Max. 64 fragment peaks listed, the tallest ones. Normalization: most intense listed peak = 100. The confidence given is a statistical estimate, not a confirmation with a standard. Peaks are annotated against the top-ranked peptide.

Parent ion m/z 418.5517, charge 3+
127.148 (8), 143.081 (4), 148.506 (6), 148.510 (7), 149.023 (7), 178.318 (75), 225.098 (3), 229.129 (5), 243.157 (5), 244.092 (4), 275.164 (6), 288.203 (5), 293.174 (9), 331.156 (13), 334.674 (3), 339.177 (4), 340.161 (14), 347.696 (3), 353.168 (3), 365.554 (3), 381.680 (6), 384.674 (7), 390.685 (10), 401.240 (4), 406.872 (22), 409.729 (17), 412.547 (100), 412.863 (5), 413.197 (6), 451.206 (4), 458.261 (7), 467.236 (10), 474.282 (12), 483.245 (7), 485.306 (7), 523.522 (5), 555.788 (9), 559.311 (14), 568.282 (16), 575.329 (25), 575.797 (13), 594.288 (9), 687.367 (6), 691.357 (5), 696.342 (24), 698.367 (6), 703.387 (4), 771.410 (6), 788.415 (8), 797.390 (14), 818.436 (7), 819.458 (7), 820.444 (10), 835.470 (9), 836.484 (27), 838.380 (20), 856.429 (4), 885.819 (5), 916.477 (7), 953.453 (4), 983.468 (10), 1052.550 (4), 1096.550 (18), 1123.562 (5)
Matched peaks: y2+ +LR (288.203), y3+ +W (474.282), y4+ +T (575.329), y5+ +Q (703.387), z3+ +WLR (458.261), z4+ +T (559.311), z5+ +Q (687.367), z6+ +T (788.415), z7+ +Q (916.477), z9++ +HP (575.797), b2+ +SH (225.098), b6++ (340.161), b7++ +T (390.685), c3+ +SHP (339.177), c4+ +Q (467.236), c5+ +T (568.282), c6+ +Q (696.342), c7+ +T (797.390), c8+ +W (983.468), c9+ +L (1096.550), y3-NH3++ (229.129), b6-H2O++ (331.156), b7-H2O++ (381.680), prec-H2O+++ (412.547)
Call: SHPQTQTWLR
Confidence: 99%
Mods: none; Elemental formula: C55H84N18O16; Precursor mass error: +1.6 ppm; Intensity explained: 49%; Stretches of unproven order: none

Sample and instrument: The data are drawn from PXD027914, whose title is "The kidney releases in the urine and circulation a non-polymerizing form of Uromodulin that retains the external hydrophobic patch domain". Experimental condition: organism: Homo sapiens; method: Orbitrap Fusion Lumos, trypsin digest, EThcD. The protein sample was treated with trypsin for digestion. Peptides were fragmented with EThcD.